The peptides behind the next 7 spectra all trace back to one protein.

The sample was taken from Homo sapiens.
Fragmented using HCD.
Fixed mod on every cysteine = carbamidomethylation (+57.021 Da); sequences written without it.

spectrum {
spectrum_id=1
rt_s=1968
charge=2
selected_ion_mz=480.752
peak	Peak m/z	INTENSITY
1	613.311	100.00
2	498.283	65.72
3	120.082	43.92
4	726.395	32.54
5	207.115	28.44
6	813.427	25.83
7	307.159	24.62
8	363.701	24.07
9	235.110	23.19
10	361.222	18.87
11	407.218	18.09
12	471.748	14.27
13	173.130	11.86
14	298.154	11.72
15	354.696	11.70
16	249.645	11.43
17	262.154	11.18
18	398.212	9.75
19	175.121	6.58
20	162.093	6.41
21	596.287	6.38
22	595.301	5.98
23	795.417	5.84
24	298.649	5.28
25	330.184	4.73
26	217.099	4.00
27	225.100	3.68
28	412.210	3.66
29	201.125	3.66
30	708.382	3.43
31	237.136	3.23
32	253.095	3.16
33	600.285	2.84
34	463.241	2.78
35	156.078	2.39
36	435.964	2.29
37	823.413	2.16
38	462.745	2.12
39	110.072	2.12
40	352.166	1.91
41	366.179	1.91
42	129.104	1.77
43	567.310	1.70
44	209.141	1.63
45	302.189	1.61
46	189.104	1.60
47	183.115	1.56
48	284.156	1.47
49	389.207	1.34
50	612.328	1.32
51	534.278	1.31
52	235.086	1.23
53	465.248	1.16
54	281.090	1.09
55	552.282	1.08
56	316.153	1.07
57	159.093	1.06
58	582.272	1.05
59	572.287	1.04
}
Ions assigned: y1 (175.121) | y2 (262.154) | y3 (361.222) | y4 (498.283) | y4^2+ (249.645) | y5 (613.311) | y5^2+ (307.159) | y6 (726.395) | y6^2+ (363.701) | y7 (813.427) | y7^2+ (407.218) | b2 (235.110) | b5 (600.285) | y5-H2O (595.301) | y5-NH3 (596.287) | y5-H2O^2+ (298.154) | y5-NH3^2+ (298.649) | y6-H2O (708.382) | y6-H2O^2+ (354.696) | y7-H2O (795.417) | y7-H2O^2+ (398.212) | b2-H2O (217.099) | b3-H2O (330.184) | b5-H2O (582.272) | a2 (207.115) | a5 (572.287) | p-H2O^2+ (471.748) | SI-CO internal (173.130) | SI-H2O internal (183.115) | SI internal (201.125) | HV-CO internal (209.141) | N[Deamidated]H-CO internal (225.100) | HV internal (237.136) | N[Deamidated]H internal (253.095) | SIN[Deamidated] internal (316.153) | N[Deamidated]HV internal (352.166) | IN[Deamidated]H internal (366.179) | IN[Deamidated]HV internal (465.248) | Imm-H (110.072) | Imm-F (120.082)
Matches: {"FSIN[Deamidated]HVSR": "high"}

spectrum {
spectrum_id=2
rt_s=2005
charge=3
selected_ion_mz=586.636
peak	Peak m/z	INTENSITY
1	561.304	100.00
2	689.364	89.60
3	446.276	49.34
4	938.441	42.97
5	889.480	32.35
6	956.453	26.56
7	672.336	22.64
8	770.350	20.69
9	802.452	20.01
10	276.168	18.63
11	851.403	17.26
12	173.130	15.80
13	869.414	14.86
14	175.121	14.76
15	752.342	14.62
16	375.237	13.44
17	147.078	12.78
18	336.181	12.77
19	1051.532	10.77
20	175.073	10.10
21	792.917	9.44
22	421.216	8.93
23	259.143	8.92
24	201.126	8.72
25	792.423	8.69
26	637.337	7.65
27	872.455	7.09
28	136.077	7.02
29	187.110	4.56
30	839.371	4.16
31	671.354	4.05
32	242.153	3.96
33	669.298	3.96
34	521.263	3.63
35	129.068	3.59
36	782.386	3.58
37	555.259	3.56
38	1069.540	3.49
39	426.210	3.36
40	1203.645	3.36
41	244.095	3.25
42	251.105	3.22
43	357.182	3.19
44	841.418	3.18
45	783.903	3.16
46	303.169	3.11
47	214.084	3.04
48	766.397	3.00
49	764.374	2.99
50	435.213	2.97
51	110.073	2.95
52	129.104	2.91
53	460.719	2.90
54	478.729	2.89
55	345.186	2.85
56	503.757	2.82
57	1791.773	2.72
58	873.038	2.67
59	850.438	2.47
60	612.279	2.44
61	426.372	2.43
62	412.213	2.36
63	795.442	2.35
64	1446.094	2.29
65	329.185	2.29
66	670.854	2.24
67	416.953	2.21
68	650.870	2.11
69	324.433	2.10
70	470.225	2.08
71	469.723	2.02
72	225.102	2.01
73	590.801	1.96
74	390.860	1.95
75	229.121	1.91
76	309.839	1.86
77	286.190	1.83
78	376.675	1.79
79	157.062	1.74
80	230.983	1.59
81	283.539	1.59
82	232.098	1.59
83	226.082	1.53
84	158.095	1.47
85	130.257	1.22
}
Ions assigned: y1 (175.121) | y2 (276.168) | y3 (375.237) | y4 (446.276) | y5 (561.304) | y6 (689.364) | y6^2+ (345.186) | y7 (802.452) | y8 (889.480) | y12 (1203.645) | y13^2+ (670.854) | y16^2+ (792.423) | b2 (175.073) | b3 (232.098) | b6 (555.259) | b7 (612.279) | b8 (669.298) | b9 (770.350) | b10 (869.414) | b10^2+ (435.213) | b11 (956.453) | b11^2+ (478.729) | b12 (1069.540) | y1-NH3 (158.095) | y2-NH3 (259.143) | y6-H2O (671.354) | y6-NH3 (672.336) | y6-H2O^2+ (336.181) | y8-NH3 (872.455) | y16-NH3^2+ (783.903) | b2-H2O (157.062) | b3-H2O (214.084) | b9-H2O (752.342) | b9-H2O^2+ (376.675) | b10-H2O (851.403) | b10-H2O^2+ (426.210) | b11-H2O (938.441) | b11-H2O^2+ (469.723) | b12-H2O (1051.532) | a2 (147.078) | TV-CO internal (173.130) | VS internal (187.110) | TV internal (201.126) | SH internal (225.102) | LQ internal (242.153) | QD internal (244.095) | SLQ internal (329.185) | LQD internal (357.182) | Imm-H (110.073) | b11-H2O^2+ isotope (470.225)
Matches: {"SSGVSHGGTVSLQDAVTR": "high"}

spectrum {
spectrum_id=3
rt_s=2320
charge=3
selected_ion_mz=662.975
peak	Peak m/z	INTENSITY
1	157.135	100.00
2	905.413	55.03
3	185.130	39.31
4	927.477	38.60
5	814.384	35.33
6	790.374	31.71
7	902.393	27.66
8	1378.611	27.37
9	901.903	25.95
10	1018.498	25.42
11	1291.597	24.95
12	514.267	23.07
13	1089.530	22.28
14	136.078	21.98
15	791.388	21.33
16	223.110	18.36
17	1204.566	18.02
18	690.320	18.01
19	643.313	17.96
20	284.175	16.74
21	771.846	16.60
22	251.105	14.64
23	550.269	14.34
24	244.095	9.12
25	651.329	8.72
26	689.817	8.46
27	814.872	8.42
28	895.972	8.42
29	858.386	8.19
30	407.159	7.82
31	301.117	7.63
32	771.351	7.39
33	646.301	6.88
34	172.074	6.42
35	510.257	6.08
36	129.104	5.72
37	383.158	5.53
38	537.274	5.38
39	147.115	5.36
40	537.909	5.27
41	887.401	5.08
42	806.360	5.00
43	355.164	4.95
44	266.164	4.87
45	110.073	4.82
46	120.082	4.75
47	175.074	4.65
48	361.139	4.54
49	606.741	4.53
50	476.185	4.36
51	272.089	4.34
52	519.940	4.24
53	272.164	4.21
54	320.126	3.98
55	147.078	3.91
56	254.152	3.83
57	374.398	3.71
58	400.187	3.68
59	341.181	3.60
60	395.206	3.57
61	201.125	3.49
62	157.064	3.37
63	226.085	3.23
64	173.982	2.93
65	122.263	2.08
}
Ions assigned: y1 (147.115) | y2 (284.175) | y4 (514.267) | y5 (643.313) | y6 (790.374) | y7 (905.413) | y8 (1018.498) | y9 (1089.530) | y10 (1204.566) | y11 (1291.597) | y11^2+ (646.301) | y12 (1378.611) | y12^2+ (689.817) | y13^2+ (771.351) | y14^2+ (814.872) | y15^2+ (858.386) | y16^2+ (901.903) | b2 (185.130) | b3 (272.164) | y1-H2O (129.104) | y2-H2O (266.164) | y3-H2O (395.206) | y7-H2O (887.401) | y14-NH3^2+ (806.360) | b3-H2O (254.152) | b4-H2O (341.181) | a2 (157.135) | SS-CO internal (147.078) | SS-H2O internal (157.064) | SS internal (175.074) | LS internal (201.125) | SY-CO internal (223.110) | SY internal (251.105) | SSDA internal (361.139) | Imm-H (110.073) | Imm-F (120.082) | Imm-Y (136.078)
Matches: {"ALSSSYSSDALDFETEHK": "high"}

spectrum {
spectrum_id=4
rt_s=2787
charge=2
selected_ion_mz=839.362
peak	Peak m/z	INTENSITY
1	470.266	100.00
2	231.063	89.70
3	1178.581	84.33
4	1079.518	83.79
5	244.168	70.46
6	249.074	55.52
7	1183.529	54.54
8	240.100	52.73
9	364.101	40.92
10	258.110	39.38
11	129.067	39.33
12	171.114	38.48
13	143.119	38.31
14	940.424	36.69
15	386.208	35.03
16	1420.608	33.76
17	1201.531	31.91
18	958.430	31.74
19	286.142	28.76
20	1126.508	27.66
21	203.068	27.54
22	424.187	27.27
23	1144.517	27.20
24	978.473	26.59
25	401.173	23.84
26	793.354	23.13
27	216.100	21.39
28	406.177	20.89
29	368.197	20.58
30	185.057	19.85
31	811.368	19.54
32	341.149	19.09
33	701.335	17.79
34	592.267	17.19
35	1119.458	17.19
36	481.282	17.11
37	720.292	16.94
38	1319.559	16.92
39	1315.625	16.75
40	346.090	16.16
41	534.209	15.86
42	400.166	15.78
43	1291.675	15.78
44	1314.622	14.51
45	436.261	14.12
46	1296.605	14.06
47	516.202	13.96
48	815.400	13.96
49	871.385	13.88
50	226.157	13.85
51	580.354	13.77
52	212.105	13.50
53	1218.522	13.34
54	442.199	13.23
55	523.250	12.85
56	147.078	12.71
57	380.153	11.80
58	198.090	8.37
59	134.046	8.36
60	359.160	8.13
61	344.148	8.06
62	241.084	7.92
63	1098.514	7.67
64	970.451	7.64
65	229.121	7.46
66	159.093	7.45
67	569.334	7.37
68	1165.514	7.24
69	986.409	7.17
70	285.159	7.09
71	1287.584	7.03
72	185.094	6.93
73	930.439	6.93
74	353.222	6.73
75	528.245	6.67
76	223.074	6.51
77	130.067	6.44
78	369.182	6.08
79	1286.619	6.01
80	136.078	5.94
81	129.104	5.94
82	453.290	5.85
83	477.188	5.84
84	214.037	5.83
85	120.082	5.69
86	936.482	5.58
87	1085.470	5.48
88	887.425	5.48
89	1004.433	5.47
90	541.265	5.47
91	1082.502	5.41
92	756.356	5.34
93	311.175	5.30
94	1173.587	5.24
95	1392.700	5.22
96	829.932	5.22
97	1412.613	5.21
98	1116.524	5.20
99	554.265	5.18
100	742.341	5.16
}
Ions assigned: y1 (134.046) | y2 (249.074) | y3 (364.101) | y4 (477.188) | y5 (534.209) | y6 (720.292) | y8 (1004.433) | y9 (1119.458) | y10 (1218.522) | y11 (1319.559) | y12 (1420.608) | b2 (258.110) | b3 (359.160) | b7 (811.368) | b7^2+ (406.177) | b8 (958.430) | b9 (1144.517) | b10 (1201.531) | b11 (1314.622) | y2-H2O (231.063) | y3-H2O (346.090) | y5-H2O (516.202) | y8-H2O (986.409) | b2-H2O (240.100) | b2-NH3 (241.084) | b3-H2O (341.149) | b4-H2O (442.199) | b5-H2O (541.265) | b7-H2O (793.354) | b8-H2O (940.424) | b9-H2O (1126.508) | b10-H2O (1183.529) | b10-H2O^2+ (592.267) | b11-H2O (1296.605) | b12-NH3 (1412.613) | a8 (930.439) | a9 (1116.524) | a11 (1286.619) | GL-CO internal (143.119) | GL internal (171.114) | LD internal (229.121) | GLD internal (286.142) | LDD internal (344.148) | DHF internal (400.166) | GLDD internal (401.173) | Imm-F (120.082) | Imm-W (159.093) | b11 isotope (1315.625)
Matches: {"EQTTVDHFWGLDDD": "high"}

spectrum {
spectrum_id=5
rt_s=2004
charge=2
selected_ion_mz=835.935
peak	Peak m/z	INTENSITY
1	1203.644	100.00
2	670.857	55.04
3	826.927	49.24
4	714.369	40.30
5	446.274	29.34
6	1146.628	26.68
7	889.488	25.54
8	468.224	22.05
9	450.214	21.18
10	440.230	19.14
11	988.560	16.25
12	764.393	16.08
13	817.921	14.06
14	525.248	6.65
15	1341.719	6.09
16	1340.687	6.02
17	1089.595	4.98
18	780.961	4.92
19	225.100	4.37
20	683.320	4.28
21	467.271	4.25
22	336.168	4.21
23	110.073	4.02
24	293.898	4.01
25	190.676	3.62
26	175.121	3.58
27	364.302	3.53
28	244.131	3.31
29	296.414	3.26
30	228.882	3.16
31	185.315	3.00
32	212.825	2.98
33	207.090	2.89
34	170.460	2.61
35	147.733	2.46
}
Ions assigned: y1 (175.121) | y4 (446.274) | y8 (889.488) | y9 (988.560) | y10 (1089.595) | y11 (1146.628) | y12 (1203.644) | y13 (1340.687) | y13^2+ (670.857) | y14^2+ (714.369) | b3 (244.131) | b5 (468.224) | b6 (525.248) | b8 (683.320) | b5-H2O (450.214) | a5 (440.230) | p-H2O^2+ (826.927) | SH-H2O internal (207.090) | SH internal (225.100) | Imm-H (110.073)
Matches: {"SGVSHGGTVSLQDAVTR": "high"}

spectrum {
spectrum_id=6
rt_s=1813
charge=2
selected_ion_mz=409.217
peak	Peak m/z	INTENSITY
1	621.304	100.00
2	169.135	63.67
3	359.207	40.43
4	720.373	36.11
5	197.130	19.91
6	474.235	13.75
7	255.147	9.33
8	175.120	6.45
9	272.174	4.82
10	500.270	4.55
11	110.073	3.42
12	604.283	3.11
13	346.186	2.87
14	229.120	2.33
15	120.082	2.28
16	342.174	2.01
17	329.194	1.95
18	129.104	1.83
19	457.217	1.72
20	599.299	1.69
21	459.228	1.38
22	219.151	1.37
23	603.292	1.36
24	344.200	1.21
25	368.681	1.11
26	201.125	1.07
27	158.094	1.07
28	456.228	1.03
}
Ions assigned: y1 (175.120) | y2 (272.174) | y3 (359.207) | y4 (474.235) | y5 (621.304) | y6 (720.373) | b2 (197.130) | b3 (344.200) | b4 (459.228) | y1-NH3 (158.094) | y2-NH3 (255.147) | y4-H2O (456.228) | y5-H2O (603.292) | y5-NH3 (604.283) | a2 (169.135) | Imm-F (120.082)
Matches: {"PVFDSPR": "high"}

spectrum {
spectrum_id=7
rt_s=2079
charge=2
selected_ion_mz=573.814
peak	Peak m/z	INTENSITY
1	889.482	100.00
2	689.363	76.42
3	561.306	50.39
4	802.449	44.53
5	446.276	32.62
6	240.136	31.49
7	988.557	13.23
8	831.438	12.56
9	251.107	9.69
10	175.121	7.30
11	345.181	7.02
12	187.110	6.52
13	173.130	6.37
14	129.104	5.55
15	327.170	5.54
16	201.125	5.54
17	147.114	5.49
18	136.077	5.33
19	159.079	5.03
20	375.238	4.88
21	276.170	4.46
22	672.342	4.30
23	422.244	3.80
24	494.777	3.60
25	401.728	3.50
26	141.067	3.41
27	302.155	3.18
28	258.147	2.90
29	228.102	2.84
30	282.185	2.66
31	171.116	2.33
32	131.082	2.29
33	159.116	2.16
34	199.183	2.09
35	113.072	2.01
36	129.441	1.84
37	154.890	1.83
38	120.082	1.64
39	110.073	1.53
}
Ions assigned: y1 (175.121) | y2 (276.170) | y3 (375.238) | y4 (446.276) | y5 (561.306) | y6 (689.363) | y7 (802.449) | y7^2+ (401.728) | y8 (889.482) | y9 (988.557) | y9^2+ (494.777) | b2 (159.079) | b3 (258.147) | b4 (345.181) | y6-NH3 (672.342) | b2-H2O (141.067) | b3-H2O (240.136) | b4-H2O (327.170) | a2 (131.082) | VS-CO internal (159.116) | AV internal (171.116) | TV-CO internal (173.130) | VS internal (187.110) | TV internal (201.125)
Matches: {"GTVSLQDAVTR": "high"}

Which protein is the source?
SUN domain-containing protein 1 (SUN1, O94901).

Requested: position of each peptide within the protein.
ALSSSYSSDALDFETEHK (24-41), PVFDSPR (44-50), FSINHVSR (102-109), SSGVSHGGTVSLQDAVTR (113-130), SGVSHGGTVSLQDAVTR (114-130), GTVSLQDAVTR (120-130), EQTTVDHFWGLDDD (142-155).

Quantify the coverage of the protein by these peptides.
covered=65; length=785 residues; coverage=8%